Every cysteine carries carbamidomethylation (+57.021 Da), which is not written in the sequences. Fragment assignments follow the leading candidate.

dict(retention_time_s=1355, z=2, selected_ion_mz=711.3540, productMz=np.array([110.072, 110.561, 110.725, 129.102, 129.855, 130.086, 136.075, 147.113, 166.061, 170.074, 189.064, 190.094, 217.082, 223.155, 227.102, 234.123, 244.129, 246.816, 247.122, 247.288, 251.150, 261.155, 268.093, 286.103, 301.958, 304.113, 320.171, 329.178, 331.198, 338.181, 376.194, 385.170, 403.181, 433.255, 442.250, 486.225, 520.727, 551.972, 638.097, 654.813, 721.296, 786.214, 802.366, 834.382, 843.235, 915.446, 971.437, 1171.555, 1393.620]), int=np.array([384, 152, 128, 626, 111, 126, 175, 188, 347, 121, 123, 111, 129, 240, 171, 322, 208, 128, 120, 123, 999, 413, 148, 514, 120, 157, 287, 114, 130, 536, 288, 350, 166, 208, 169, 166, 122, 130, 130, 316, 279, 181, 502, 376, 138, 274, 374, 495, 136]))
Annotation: 147.113 (y1), 261.155 (y2), 721.296 (y6), 834.382 (y7), 971.437 (y8), 486.225 (y8 2+), 1171.555 (y10), 654.813 (y11 2+), 251.150 (b2), 338.181 (b3), 129.102 (y1-H2O), 130.086 (y1-NH3), 244.129 (y2-NH3), 320.171 (b3-H2O), 433.255 (b4-H2O), 223.155 (a2), 110.072 (imm(H))
Leading candidate: LHSIHLSDEENK 99%
Theoretical neutral mass: 1420.6947 Da | Precursor mass error: -0.9 ppm | Bond coverage: 8 of 11 | Protein match: 6-pyruvoyl tetrahydrobiopterin synthase (PTS, A0A671V752) | Position in protein: 29-40 | Protein's organism: Sparus aurata | Neutral mass: 1420.693 Da | Residues whose order the peaks leave open: S7-E10

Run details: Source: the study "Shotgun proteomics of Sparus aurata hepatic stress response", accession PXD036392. The sample was taken from Sparus aurata. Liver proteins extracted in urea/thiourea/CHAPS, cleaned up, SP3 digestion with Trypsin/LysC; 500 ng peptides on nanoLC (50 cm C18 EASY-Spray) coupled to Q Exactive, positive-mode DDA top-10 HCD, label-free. Sample details: material: liver; trial: net handling; time: 45 days. Enzymatic digestion was performed using trypsin. Acquired on Q Exactive.